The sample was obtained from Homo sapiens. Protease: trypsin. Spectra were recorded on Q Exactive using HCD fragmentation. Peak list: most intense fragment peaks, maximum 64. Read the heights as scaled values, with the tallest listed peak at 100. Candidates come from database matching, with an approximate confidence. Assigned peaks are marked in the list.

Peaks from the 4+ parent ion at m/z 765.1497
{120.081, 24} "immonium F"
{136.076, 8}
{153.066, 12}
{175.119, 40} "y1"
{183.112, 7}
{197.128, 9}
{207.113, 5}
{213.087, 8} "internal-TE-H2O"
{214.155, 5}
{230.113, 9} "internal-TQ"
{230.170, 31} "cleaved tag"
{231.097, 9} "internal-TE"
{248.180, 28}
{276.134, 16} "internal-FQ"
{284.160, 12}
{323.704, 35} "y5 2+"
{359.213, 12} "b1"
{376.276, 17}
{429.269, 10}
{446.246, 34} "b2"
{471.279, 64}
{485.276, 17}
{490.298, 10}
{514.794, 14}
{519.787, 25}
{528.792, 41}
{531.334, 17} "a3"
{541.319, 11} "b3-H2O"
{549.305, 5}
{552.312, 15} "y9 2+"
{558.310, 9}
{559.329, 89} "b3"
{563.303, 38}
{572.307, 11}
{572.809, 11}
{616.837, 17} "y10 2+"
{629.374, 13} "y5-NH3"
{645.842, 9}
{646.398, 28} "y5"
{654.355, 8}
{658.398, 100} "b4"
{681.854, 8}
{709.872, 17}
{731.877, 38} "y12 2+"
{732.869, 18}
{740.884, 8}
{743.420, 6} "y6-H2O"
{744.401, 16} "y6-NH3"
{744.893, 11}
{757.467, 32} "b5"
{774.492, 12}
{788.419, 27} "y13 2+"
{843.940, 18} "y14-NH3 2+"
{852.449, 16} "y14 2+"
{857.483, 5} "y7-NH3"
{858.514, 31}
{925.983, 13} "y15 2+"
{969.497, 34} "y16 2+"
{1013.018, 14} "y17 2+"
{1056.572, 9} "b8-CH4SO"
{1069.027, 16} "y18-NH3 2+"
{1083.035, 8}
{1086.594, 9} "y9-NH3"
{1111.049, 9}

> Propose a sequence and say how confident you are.
[+229.1629]-ESIVVM[+15.9949]ESSFQITEETQIDTTLRR
Confidence: 0.90

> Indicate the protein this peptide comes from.
Integrin beta-4 (ITGB4, P16144), residues 75 to 98.

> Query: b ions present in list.
b1, b2, b3, b4 and b5.